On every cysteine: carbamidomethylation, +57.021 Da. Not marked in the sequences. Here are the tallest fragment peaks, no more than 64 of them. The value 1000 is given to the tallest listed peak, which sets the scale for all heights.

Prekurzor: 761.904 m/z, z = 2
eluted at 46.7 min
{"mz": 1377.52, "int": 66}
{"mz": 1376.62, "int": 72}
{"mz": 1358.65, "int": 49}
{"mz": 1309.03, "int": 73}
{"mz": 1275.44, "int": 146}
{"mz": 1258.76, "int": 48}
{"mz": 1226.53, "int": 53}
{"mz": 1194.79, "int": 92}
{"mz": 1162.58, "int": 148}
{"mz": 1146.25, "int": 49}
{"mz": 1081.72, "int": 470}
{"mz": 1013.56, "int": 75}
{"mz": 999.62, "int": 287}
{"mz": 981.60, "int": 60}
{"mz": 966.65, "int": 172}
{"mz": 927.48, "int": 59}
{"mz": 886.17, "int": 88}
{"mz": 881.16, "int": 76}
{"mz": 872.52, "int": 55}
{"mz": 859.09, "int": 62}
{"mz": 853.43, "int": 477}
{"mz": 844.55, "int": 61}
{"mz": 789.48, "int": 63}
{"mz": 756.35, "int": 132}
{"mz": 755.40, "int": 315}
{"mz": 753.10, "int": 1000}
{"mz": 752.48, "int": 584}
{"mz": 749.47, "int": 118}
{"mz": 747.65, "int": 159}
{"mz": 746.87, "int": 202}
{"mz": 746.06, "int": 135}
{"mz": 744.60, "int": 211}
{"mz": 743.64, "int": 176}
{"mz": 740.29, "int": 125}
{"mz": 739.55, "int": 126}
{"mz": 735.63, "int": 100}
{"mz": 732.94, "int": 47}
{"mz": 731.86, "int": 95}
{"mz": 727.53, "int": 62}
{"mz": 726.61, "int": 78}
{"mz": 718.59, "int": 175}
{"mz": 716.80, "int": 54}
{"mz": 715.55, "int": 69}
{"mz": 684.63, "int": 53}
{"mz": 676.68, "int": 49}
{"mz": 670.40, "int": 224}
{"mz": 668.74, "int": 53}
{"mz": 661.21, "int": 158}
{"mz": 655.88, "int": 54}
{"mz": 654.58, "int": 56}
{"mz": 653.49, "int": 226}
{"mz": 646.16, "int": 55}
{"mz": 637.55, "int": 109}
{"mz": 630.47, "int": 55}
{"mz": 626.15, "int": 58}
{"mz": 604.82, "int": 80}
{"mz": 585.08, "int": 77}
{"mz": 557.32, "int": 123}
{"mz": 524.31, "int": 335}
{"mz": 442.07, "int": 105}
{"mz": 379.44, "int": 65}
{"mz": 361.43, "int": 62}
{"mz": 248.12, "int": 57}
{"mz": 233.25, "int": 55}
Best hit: VDNLDLSEIYLTK [99%]
Mods: none
Molecular formula: C68H111N15O24
Calculated monoisotopic mass: 1521.7926 Da
Explained intensity: 52%
Bond coverage: 9 of 12
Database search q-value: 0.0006
Fragment matches: 753.10 = prec-H2O++, 853.43 = y7, 1081.72 = y9, 524.31 = y4, 999.62 = b9, 653.49 = b6-NH3, 670.40 = b6, 966.65 = y8, 1162.58 = b10, 739.55 = b7-H2O, 740.29 = b7-NH3, 557.32 = b5, 749.47 = y6-NH3, 637.55 = y5, 442.07 = b4, 1194.79 = y10, 1376.62 = b12, 1377.52 = b12 iso1, 361.43 = y3, 981.60 = b9-H2O, 248.12 = y2, 654.58 = b6-NH3 iso1, 1358.65 = b12-H2O, 1258.76 = b11-NH3

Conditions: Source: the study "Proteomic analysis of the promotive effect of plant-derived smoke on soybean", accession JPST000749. The enzyme used for digestion was trypsin. Instrument of acquisition: LTQ Orbitrap. MS2 resolution: low (0.5 m/z tolerance).